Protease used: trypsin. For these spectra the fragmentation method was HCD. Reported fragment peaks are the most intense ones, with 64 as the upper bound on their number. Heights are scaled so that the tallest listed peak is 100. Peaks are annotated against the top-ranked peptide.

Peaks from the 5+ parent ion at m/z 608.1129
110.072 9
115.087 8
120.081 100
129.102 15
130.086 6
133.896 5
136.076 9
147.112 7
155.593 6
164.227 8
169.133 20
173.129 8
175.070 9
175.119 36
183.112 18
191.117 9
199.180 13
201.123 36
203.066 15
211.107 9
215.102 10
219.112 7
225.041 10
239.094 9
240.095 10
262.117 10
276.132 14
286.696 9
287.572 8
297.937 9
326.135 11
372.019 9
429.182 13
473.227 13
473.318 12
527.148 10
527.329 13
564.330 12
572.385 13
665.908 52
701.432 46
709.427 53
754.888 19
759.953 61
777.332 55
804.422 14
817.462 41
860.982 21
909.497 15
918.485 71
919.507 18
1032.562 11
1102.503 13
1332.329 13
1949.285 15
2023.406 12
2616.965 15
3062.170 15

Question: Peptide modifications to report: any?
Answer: No, none to report.

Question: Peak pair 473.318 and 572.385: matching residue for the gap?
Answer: Gap of 99.067 observed, consistent with residue mass 99.068 for valine (V).

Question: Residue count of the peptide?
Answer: Number of residues: 27.

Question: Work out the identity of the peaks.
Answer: {"F immonium": 120.08, "y16²⁺": 918.49, "y13²⁺": 759.95, "b7": 777.33, "y12²⁺": 709.43, "y11²⁺": 665.91, "y6": 701.43, "y14²⁺": 817.46, "y1": 175.12, "int(SI)": 201.12, "y15²⁺": 860.98, "int(SI-H2O)": 183.11, "int(DS)": 203.07, "y16-H2O²⁺": 909.50, "int(FQ)": 276.13, "b8-NH3²⁺": 429.18, "y5": 572.39, "b10": 1102.50, "y9-NH3²⁺": 527.33, "y4": 473.32, "y18²⁺": 1032.56, "b2": 262.12, "int(VD)": 215.10, "int(SS)": 175.07, "H immonium": 110.07, "y5²⁺": 286.70, "int(SI-CO)": 173.13}

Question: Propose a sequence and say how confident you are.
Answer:
#1 FNSSHGFPVEVDSDTSIFQLKEVVAKR (prob. 99%)

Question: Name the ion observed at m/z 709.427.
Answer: The ion at m/z 709.427 is y12²⁺, corresponding to the last 12 residues (SIFQLKEVVAKR), charge 2+.